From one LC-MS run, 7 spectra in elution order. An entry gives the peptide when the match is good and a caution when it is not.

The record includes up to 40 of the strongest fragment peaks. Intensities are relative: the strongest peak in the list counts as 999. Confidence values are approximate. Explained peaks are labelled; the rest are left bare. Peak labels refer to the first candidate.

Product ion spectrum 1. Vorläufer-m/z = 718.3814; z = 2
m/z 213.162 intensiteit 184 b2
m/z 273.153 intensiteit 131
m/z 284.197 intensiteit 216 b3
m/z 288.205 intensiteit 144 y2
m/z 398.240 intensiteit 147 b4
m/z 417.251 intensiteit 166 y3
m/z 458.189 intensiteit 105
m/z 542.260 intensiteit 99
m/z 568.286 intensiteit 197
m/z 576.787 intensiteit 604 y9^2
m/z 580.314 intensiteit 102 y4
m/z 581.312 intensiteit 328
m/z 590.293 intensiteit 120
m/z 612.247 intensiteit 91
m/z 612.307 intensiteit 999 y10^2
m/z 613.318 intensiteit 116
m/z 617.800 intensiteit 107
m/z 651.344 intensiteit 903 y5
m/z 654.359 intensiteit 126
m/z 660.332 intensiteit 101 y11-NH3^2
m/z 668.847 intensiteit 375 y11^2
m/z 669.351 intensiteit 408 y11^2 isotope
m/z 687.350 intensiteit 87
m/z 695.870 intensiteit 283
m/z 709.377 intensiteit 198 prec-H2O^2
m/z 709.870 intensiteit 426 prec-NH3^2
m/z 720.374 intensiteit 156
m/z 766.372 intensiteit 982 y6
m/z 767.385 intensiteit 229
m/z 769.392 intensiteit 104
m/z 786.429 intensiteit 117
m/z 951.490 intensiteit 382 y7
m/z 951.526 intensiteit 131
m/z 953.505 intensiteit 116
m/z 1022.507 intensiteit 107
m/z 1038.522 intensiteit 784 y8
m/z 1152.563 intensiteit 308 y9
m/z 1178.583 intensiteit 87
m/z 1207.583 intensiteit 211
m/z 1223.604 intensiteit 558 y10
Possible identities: {"VIANSK[Carbamidomethyl]DAYELR": "likely, 75%", "something unlisted": "long shot, 25%"}

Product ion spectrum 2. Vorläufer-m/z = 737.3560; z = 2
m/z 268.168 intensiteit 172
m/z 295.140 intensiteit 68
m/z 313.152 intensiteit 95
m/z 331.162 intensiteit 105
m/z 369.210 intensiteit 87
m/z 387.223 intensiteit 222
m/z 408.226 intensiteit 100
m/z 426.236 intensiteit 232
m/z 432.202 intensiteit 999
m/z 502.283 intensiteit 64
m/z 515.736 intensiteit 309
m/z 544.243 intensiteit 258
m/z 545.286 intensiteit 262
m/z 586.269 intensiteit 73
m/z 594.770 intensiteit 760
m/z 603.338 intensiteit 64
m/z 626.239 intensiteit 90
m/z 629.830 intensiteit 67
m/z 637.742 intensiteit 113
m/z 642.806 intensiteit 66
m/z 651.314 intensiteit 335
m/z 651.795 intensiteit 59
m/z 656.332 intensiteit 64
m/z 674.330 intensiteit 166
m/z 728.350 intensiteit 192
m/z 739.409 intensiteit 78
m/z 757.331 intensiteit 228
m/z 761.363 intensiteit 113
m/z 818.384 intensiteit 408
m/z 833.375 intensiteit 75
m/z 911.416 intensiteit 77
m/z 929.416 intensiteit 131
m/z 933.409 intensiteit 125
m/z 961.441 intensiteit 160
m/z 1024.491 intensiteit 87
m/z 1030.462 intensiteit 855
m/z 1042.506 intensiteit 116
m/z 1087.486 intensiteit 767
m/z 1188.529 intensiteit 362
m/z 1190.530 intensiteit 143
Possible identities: none found

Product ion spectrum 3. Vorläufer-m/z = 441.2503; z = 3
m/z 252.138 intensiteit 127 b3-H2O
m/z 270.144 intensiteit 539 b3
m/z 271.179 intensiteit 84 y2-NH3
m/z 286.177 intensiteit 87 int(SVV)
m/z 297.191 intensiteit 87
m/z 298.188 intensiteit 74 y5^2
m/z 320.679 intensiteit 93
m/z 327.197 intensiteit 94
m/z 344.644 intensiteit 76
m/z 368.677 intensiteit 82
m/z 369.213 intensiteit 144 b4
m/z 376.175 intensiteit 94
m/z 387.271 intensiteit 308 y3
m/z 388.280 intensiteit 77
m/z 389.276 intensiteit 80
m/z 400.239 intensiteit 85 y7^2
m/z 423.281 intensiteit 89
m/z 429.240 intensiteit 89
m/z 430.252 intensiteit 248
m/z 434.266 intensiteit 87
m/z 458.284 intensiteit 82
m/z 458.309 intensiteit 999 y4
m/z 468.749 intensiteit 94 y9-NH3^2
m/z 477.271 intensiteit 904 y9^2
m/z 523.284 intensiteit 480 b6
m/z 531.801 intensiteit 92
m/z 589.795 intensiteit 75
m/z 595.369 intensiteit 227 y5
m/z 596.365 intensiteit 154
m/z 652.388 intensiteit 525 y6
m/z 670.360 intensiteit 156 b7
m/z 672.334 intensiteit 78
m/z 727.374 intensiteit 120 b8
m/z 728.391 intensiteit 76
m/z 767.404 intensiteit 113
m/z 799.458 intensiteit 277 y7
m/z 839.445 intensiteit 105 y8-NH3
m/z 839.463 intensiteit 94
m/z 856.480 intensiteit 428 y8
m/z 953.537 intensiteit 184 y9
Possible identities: {"T[Dehydrated]SVVPGFGHAVLR": "toss-up, 50%", "TS[Dehydrated]VVPGFGHAVLR": "long shot, 35%"}

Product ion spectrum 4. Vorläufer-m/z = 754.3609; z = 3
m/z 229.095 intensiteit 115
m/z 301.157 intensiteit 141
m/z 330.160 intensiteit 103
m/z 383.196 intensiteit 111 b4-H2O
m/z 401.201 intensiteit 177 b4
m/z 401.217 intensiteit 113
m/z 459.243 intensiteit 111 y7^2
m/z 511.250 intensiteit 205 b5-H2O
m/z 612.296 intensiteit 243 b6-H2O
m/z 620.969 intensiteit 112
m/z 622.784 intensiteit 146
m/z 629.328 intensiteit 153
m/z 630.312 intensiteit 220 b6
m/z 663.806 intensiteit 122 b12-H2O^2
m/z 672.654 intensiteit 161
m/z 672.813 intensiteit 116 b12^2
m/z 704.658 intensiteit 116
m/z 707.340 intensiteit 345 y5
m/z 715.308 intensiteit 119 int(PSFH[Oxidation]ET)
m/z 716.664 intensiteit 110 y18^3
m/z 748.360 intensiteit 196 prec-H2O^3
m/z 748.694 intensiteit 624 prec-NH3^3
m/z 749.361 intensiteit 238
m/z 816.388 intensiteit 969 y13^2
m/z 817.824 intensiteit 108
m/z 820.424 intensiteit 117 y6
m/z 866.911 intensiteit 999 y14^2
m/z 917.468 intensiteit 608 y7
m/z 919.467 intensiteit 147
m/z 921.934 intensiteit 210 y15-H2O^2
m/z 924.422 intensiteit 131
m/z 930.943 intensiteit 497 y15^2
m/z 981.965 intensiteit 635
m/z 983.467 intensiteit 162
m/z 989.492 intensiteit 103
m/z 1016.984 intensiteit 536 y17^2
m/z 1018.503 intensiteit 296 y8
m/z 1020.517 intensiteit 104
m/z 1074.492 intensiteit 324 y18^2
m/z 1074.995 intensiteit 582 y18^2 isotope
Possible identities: {"LDATQTPSFH[Oxidation]ETPLLC[Carbamidomethyl]C[Carbamidomethyl]VR": "toss-up, 40%", "LDATQTP[Oxidation]SFHETPLLC[Carbamidomethyl]C[Carbamidomethyl]VR": "long shot, 35%", "something unlisted": "long shot, 25%"}

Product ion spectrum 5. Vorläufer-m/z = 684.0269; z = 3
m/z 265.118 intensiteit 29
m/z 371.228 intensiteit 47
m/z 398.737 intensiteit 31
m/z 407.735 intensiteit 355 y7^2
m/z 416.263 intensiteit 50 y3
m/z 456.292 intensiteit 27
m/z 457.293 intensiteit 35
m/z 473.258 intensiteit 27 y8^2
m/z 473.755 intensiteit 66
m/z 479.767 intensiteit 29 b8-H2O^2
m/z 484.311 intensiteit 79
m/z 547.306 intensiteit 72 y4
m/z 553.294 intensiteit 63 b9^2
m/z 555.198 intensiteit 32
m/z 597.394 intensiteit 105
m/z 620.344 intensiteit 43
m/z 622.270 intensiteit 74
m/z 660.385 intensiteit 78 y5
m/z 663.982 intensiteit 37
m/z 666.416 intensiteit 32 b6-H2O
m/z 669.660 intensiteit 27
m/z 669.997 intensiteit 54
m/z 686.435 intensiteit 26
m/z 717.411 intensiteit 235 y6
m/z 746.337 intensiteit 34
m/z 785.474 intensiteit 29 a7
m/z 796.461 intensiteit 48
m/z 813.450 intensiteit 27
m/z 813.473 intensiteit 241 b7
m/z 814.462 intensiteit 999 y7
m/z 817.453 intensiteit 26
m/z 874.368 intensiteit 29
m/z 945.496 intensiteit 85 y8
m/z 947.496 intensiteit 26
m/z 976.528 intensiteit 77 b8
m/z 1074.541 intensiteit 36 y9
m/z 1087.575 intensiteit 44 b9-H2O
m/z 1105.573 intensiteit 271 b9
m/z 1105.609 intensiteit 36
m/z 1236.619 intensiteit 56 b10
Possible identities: {"K[Methyl]E[Methyl]ITLAEYEMPGLMQLR": "toss-up, 40%", "KE[Methyl]ITLAE[Methyl]YEMPGLMQLR": "long shot, 30%", "K[Methyl]EITLAE[Methyl]YEMPGLMQLR": "long shot, 10%", "something unlisted": "long shot, 20%"}

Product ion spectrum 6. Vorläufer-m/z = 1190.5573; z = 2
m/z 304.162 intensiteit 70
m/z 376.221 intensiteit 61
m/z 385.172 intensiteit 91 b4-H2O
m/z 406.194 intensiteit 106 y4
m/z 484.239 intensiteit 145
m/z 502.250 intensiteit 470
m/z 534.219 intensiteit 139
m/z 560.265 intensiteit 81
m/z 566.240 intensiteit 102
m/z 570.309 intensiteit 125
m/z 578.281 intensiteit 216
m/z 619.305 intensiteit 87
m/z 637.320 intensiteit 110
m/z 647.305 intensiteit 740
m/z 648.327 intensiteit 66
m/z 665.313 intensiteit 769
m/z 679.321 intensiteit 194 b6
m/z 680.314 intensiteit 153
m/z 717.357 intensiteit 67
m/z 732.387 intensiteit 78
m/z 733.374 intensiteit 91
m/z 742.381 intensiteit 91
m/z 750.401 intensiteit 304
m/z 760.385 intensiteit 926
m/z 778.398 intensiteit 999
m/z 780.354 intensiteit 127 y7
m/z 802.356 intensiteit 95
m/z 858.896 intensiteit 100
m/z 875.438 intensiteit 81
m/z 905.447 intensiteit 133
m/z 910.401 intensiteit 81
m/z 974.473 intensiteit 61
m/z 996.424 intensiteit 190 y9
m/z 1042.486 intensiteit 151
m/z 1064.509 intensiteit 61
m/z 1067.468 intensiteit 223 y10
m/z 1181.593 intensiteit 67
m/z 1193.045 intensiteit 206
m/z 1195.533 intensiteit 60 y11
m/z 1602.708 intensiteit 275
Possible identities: {"SISDIYLPFFQASETSWGSDK selected as M+2": "likely, 75%", "SISDIYLPFFQ[Deamidated]ASETSWGSDK selected as M+1": "long shot, 15%"}

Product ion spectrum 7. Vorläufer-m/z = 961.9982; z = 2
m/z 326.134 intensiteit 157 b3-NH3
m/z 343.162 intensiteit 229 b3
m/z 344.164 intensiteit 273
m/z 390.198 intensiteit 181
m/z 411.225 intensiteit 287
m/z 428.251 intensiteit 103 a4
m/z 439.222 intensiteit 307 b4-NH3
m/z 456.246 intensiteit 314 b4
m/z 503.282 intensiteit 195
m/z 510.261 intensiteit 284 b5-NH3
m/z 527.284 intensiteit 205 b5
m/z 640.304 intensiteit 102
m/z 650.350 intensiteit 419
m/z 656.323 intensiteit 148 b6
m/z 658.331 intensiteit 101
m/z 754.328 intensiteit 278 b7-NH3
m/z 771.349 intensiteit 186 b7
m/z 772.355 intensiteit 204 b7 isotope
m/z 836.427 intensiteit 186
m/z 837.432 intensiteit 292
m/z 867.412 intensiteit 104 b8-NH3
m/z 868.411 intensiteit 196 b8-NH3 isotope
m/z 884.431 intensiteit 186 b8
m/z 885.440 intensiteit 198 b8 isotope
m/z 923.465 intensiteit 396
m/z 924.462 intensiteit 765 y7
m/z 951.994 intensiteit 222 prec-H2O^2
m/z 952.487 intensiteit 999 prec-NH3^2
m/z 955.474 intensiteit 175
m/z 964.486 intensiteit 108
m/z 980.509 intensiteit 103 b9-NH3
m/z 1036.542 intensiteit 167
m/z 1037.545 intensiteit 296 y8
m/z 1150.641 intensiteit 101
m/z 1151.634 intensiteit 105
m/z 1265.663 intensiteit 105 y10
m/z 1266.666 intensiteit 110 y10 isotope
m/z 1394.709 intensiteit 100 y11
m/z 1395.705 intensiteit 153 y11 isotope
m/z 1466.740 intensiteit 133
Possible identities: {"QVDIAEDLISWFLDEK selected as M+2": "very likely, 85%", "something unlisted": "long shot, 15%"}
Modifications: none
Matched intensity: 65%
Backbone bonds with an ion: 7 of 15
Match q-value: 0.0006

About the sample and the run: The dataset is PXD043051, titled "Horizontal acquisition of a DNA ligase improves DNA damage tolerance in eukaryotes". The sample was obtained from Adineta vaga. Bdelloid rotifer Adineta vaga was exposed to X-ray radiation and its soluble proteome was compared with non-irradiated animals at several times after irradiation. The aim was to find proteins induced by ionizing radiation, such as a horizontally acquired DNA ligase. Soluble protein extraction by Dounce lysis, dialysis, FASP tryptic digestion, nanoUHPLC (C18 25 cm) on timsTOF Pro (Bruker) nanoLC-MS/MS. The sample was digested using trypsin. Instrument = timsTOF Pro.